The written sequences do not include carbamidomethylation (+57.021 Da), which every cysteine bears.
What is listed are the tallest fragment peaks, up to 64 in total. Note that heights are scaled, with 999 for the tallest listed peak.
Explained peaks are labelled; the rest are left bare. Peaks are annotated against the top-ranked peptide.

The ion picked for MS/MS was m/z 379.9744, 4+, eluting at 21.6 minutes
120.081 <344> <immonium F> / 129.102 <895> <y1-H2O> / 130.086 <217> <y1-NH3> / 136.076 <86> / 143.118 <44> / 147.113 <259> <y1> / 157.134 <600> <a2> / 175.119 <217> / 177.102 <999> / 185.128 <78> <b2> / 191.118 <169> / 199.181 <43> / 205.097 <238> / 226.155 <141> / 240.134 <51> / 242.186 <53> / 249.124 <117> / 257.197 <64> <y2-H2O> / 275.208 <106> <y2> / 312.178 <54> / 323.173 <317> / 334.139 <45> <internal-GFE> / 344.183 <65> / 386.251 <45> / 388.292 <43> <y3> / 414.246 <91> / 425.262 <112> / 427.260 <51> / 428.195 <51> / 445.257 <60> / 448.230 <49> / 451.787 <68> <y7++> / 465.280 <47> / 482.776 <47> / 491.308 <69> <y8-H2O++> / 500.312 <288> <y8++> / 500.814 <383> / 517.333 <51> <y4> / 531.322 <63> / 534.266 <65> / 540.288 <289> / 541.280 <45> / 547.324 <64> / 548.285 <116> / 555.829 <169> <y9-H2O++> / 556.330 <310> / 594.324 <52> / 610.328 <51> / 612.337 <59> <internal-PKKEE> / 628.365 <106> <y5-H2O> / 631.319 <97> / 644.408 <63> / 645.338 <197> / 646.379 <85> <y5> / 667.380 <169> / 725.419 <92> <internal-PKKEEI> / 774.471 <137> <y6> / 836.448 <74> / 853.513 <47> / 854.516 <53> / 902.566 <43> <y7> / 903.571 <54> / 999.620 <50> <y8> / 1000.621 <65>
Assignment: ALGFEPKKEEIKK (confident, 99%)
Chemical formula: C70H117N17O20
Error: +1.6 ppm
Bonds covered: 9 of 12
Protein: Centrin-2 (CETN2, P41208)
Protein positions: 59-71
Observed mass: 1515.868 Da
Stretches of unproven order: A1-L2, G3-E5

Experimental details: The sample under study is from Homo sapiens. Recorded for this sample: clinical group: histologically normal; time: fetal; material: testis; extract: basic reversed-phase peptide fractionation; method: basic reversed-phase fractionation, LTQ Orbitrap Elite; fraction: 19. Protein digestion was performed with trypsin. Fragmentation mode: HCD.